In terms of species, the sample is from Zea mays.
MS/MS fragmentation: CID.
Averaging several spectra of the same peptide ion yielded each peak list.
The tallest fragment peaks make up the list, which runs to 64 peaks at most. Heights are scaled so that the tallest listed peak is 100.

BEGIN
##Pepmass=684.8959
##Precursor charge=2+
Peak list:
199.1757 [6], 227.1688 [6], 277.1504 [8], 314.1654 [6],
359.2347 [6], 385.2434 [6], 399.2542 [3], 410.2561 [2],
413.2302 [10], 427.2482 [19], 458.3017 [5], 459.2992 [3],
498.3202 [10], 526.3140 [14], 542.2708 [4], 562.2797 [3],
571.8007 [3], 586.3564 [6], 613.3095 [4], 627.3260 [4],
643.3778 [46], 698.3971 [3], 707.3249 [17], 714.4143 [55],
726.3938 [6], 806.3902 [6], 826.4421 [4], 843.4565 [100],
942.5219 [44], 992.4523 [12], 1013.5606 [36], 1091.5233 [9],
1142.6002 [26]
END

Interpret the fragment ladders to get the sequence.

With a charge of 2+, the precursor at m/z 684.8959 amounts to 1367.777 Da as a neutral molecule.

Start at 19.018 (water plus a proton) and follow the y series from the C-terminus:
y? 359.2347: +340.2169 = residues not identified by this step
y? 458.3017: +99.0670 = V
y? 586.3564: +128.0547 = Q
y? 643.3778: +57.0214 = G
y? 714.4143: +71.0365 = A
y? 843.4565: +129.0422 = E
y? 942.5219: +99.0654 = V
y? 1013.5606: +71.0387 = A
y? 1142.6002: +129.0396 = E
From the last y ion up to MH+: 226.18 = a mass that would fit L/I + L/I

b fragments, read from the N-terminus, starting with one proton (1.007):
b2 227.1688: +226.1615 = a mass that would fit L/I + L/I
b4 427.2482: +200.0794 = a gap consistent with A + E, or C + P
b5 526.3140: +99.0658 = V
b7 726.3938: +200.0798 = a gap consistent with A + E, or C + P

That gives [226.1615 Da]EAVEAGQV[340.2169 Da]; these steps do not settle the rest.

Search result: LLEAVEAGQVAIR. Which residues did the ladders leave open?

- LL: calculated 226.168, observed 226.1615
- AIR: calculated 340.222, observed 340.2169
Total: 1367.777 Da calculated, 1367.777 Da from the precursor.

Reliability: high
Marked peaks: y8 at 843.4565, y7 at 714.4143, y6 at 643.3778, y9 at 942.5219, y10 at 1013.5606, y11 at 1142.6002, b4 at 427.2482, b5 at 526.3140, y8-H2O(2+) at 413.2302, a5 at 498.3202, b7 at 726.3938, b2 at 227.1688, y3 at 359.2347, a2 at 199.1757, y5 at 586.3564, int. LEA at 314.1654, y4 at 458.3017, a4 at 399.2542, y11(2+) at 571.8007, a7 at 698.3971, y4 13C at 459.2992